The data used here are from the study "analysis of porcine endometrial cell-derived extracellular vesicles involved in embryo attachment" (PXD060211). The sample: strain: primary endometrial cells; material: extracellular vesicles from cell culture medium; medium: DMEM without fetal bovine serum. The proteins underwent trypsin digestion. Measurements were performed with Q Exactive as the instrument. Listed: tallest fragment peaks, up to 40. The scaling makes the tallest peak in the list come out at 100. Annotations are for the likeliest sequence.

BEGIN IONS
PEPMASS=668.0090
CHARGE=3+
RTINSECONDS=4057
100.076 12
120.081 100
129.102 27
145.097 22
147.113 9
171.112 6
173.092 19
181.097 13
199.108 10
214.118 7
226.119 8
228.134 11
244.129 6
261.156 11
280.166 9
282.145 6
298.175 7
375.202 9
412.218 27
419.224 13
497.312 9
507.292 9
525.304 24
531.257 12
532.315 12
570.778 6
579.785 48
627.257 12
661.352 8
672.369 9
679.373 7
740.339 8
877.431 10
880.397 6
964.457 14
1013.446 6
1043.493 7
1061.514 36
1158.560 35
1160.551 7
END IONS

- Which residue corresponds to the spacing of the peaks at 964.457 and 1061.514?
  Subtraction gives 97.057, which matches the residue mass of proline (P) (97.053).

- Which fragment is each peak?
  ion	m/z
y1 +K	147.113
y2 +N	261.156
y4 +GT	419.224
y6 +EL	661.352
y8 +SE	877.431
y9 +S	964.457
y10 +P	1061.514
y10++	531.257
y11 +P	1158.560
y11++	579.785
b2 +AT	173.092
y1-H2O	129.102
y2-NH3	244.129
y10-H2O	1043.493
y11-H2O++	570.778
b7-H2O	679.373
a2	145.097
int(LG)	171.112
int(TP-H2O)	181.097
int(TP)	199.108
int(VN)	214.118
int(NL)	228.134
int(PTV-H2O)	280.166
int(PPS)	282.145
int(PTV)	298.175
int(NLF)	375.202
int(PTVN)	412.218
int(PTVNL)	525.304
int(PTVNLF)	672.369
Imm-F	120.081

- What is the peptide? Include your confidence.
  - ATPTVNLFPPSSEELGTNK (confidence 99%)

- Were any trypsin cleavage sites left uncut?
  No missed sites.

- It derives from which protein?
  Ig-like domain-containing protein (A0A8D0N618), residues 4 to 22.